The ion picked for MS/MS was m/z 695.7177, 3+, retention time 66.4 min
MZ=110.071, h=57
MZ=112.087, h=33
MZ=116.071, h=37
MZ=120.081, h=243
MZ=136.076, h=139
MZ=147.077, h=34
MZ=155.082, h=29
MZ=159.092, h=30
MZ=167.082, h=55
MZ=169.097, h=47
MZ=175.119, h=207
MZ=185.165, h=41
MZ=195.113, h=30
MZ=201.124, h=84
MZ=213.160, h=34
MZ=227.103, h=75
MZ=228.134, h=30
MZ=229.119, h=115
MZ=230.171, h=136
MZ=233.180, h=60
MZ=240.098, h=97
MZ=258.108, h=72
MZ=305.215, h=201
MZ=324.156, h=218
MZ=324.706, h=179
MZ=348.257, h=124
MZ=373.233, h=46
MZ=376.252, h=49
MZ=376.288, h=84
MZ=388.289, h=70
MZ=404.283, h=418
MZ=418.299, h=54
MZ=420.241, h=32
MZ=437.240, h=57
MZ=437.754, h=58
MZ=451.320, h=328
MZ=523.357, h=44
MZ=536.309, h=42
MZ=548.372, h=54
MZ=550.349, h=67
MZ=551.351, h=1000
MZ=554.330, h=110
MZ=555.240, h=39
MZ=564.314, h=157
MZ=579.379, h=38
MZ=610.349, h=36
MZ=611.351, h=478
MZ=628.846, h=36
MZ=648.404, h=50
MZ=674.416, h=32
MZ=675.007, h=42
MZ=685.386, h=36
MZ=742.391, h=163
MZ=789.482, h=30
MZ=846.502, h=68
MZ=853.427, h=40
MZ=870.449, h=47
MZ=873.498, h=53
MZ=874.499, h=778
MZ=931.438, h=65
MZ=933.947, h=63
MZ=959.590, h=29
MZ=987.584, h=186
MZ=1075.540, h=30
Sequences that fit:
1. [+304.2071]-VFPPEIVEQMGCK[+304.2071] [99%]
Chemical formula: C82[13C]14H155N17[15N]4O25S2; Calculated monoisotopic mass: 2084.1296 Da; Intensity explained: 69%; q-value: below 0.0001; Protein's organism: Homo sapiens; Order not fixed by the main ion series: P4-E5, V7-E8
Peak assignments: imm(F) = 120.081, internal-IV-CO = 185.165, internal-PP = 195.113, internal-VE-CO = 201.124, internal-IV = 213.160, internal-PE = 227.103, internal-VE = 229.119, internal-EQ-H2O = 240.098, internal-EQ = 258.108, whole tag = 305.215, internal-PPE = 324.156, a1 = 376.288, b1 = 404.283, internal-PPEI = 437.240, y1 = 451.320, a2 = 523.357, internal-PPEIV = 536.309, b2 = 551.351, y2 = 554.330, y3 = 611.351, b3 = 648.404, y4 = 742.391, a5 = 846.502, y5-NH3 = 853.427, y5 = 870.449, b5 = 874.499, a6 = 959.590, b6 = 987.584

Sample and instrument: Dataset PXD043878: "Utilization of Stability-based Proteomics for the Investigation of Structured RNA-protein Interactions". The origin of the sample is Homo sapiens. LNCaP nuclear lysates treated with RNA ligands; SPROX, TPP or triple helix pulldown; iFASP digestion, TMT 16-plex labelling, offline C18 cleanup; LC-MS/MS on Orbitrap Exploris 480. For digestion, trypsin was used. Fragmentation: HCD; instrument: Orbitrap Exploris 480.